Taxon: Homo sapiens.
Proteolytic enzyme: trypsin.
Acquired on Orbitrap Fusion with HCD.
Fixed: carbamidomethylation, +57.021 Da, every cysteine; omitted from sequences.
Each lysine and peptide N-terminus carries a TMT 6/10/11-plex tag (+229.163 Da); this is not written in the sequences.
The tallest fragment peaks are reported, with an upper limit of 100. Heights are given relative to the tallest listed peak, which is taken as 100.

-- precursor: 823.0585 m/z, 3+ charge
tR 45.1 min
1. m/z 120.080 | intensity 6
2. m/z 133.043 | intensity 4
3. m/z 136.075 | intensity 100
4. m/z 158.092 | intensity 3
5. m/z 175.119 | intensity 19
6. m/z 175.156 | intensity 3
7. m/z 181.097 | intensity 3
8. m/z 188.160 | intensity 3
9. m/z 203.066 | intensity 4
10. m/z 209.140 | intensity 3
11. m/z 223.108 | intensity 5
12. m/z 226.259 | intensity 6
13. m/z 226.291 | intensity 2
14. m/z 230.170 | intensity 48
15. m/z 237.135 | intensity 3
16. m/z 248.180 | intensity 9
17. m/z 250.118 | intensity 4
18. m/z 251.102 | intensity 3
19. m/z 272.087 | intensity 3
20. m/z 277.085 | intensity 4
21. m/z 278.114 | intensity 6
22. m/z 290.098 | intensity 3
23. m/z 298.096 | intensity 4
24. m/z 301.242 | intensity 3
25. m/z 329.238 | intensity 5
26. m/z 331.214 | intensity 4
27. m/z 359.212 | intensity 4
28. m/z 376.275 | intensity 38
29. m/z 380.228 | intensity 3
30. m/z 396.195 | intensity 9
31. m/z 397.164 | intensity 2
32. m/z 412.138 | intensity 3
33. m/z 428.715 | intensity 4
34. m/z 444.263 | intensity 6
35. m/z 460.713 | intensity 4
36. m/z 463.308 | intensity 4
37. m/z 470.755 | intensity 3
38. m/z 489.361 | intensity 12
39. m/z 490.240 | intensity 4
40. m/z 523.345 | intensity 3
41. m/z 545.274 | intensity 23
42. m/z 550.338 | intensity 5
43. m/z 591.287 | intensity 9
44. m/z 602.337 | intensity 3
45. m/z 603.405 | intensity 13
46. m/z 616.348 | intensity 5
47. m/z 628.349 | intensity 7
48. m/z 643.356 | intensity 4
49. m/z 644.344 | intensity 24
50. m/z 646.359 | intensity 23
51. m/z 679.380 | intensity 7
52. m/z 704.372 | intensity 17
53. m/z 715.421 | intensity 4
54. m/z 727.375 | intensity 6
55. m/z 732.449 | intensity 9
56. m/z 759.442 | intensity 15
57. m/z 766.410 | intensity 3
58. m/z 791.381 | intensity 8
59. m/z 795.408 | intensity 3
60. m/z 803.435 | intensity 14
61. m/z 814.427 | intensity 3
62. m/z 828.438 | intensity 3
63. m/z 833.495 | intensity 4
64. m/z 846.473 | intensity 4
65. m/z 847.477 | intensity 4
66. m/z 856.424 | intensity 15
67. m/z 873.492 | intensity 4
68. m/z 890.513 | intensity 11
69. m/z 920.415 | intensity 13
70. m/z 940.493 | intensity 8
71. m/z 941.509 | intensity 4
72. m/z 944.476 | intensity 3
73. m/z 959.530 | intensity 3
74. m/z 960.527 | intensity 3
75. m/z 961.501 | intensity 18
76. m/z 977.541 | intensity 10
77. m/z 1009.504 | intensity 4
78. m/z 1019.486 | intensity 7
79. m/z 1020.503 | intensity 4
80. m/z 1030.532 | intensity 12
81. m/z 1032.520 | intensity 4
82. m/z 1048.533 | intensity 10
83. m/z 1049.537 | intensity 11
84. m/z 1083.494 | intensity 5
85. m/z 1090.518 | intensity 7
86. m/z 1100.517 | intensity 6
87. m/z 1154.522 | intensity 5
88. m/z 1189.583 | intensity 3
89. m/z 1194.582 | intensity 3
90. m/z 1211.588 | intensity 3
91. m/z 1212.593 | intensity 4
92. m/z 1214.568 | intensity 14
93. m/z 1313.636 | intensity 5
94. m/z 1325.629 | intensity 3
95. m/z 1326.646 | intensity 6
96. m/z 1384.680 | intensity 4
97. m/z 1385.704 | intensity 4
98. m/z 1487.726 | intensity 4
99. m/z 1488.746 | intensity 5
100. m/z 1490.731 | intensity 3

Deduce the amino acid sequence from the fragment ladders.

With a charge of 3+, the precursor at m/z 823.0585 amounts to 2466.154 Da as a neutral molecule.

y ladder as read from the C-terminus, with water plus a proton (19.018) as the base:
y1 175.119: +156.101 = R
y3 490.240: +315.121 = maybe E + W; order not shown
y4 591.287: +101.047 = T
y5 704.372: +113.085 = L/I
y6 803.435: +99.063 = V
y7 940.493: +137.058 = H
y8 1100.517: +160.024 = C(+57.02)
y9 1214.568: +114.051 = N
y10 1313.636: +99.068 = V
y11 1384.680: +71.044 = A
What remains between the final y ion and the whole peptide (MH+)? 1082.48 = a gap (residues unknown)

b ladder (N-terminus first), start = proton (1.007):
b1 359.212: +358.205 = E with the terminal +229.16
b 545.274: +186.062 = maybe W, or A + D, or E + G; order not shown
b 644.344: +99.070 = V
b 791.381: +147.037 = M(+15.99)
b 920.415: +129.034 = E
b 1083.494: +163.079 = Y
b 1154.522: +71.028 = A

The steps fix E[186.062 Da]VM[+15.9949]EYAVNCHVLT[315.121 Da]R, where a mass stands for residues that they leave open. L = Leu or Ile.

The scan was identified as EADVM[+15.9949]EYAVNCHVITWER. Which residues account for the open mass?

- AD: calculated 186.064, observed 186.062
- WE: calculated 315.122, observed 315.121
Peptide mass: 2466.151 Da (calculated).

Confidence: secure, 99%
What each peak is: 133.04: Imm-C(cam) | 136.08: Imm-Y | 158.09: y(1)-NH3+ | 175.12: y(1)+ | 230.17: intact tag | 331.21: a(1)+ | 359.21: b(1)+ | 397.16: internal CHV | 412.14: internal NCH | 470.76: y(7)++ | 490.24: y(3)+ | 545.27: b(3)+ | 591.29: y(4)+ | 616.35: a(4)+ | 644.34: b(4)+ | 704.37: y(5)+ | 727.38: b(5)-CH4SO+ | 791.38: b(5)+ | 803.44: y(6)+ | 856.42: b(6)-CH4SO+ | 920.42: b(6)+ | 940.49: y(7)+ | 1019.49: b(7)-CH4SO+ | 1083.49: b(7)+ | 1090.52: b(8)-CH4SO+ | 1100.52: y(8)+ | 1154.52: b(8)+ | 1189.58: b(9)-CH4SO+ | 1214.57: y(9)+ | 1313.64: y(10)+ | 1384.68: y(11)+